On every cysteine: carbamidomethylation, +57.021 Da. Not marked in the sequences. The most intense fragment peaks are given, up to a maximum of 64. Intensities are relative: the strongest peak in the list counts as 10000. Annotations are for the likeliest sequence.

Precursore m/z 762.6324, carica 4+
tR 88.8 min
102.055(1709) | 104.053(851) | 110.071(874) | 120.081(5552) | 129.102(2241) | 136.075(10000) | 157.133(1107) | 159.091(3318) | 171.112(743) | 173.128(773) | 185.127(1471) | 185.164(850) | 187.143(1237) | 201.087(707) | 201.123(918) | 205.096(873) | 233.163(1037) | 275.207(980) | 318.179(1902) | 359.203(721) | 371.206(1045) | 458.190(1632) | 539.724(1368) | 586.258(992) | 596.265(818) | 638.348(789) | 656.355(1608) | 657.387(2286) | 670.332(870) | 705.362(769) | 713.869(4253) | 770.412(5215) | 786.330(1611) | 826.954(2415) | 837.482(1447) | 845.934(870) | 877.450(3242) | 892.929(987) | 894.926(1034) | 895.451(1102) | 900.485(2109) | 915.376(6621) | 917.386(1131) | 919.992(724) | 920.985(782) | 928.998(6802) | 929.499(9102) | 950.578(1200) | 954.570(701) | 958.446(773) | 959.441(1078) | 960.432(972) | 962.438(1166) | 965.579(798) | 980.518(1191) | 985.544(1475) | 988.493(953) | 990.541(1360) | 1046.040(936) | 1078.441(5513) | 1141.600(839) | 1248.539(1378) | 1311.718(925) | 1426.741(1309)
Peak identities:
mz,ion
275.21,y2 +KK
1141.60,y9
1311.72,y11 +GL
656.36,y11^2+
1426.74,y12 +N(deam)
713.87,y12^2+
770.41,y13^2+ +L
826.95,y14^2+ +I
900.49,y15^2+ +F
929.00,y16^2+ +G
985.54,y17^2+ +L
586.26,b5
786.33,b7 +AE
915.38,b8 +E
458.19,b8^2+
1078.44,b9 +Y
539.72,b9^2+
596.27,b10^2+ +L
1248.54,b11 +G
129.10,y1-H2O
705.36,y12-NH3^2+
919.99,y16-H2O^2+
171.11,int LG
201.09,int AE
205.10,int GF
318.18,int LGF
102.06,immonium E
104.05,immonium M
110.07,immonium H
120.08,immonium F
136.08,immonium Y
929.50,y16^2+ M+1
Best candidate: GRQEDAEEYLGFILN(deam)GLHEEMLNLKK
Assignment confidence: 90%
Mods: deamidation on N15
Theoretical neutral mass: 3046.5070 Da
Precursor error: -2.1 ppm
Source protein: Ubiquitin carboxyl-terminal hydrolase 10 (USP10, Q14694)
Protein's organism: Homo sapiens
Order taken from the database: G1-D5, A6-E7, G16-L17, H18-L24

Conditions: Sample organism: Homo sapiens. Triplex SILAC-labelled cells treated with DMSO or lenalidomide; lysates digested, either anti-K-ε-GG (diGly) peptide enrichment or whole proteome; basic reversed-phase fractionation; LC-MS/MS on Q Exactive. Recorded for this sample: extract: whole proteome; method: triplex SILAC (light/medium/heavy), basic reversed-phase fractionation, Q Exactive; silac mix: light lenalidomide 1 uM, medium lenalidomide 10 uM, heavy DMSO; fraction: 12. Cleavage enzyme: trypsin. Fragmented by HCD.